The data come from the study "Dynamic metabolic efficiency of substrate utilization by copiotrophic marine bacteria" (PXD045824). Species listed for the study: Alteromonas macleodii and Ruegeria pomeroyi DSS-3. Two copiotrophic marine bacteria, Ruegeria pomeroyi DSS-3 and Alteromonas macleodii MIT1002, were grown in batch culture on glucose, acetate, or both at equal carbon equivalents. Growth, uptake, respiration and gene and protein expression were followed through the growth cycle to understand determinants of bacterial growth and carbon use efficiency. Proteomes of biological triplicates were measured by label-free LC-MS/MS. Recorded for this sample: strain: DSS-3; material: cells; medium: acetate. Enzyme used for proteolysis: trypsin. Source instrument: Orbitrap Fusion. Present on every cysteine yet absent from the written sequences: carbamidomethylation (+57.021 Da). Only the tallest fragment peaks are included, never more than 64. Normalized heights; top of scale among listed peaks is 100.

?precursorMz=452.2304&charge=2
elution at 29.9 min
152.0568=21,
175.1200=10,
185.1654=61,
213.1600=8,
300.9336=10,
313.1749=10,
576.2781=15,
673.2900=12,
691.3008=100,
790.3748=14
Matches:
1. LVDSNAER	very high, 99%
PTMs: none
Molecular formula: C36H62N12O15
Error: +0.5 ppm
Explained intensity: 84%
Backbone bonds with an ion: 4 of 7
Source protein: Methylmalonyl-CoA mutase (SPO0368, Q5LXF8)
Observed mass: 902.446 Da
Residues the ladder does not order: S4-E7
Ions assigned:
ion	m/z
y1	175.12
y5	576.28
y6	691.30
y7	790.37
b2	213.16
y6-18	673.29
a2	185.17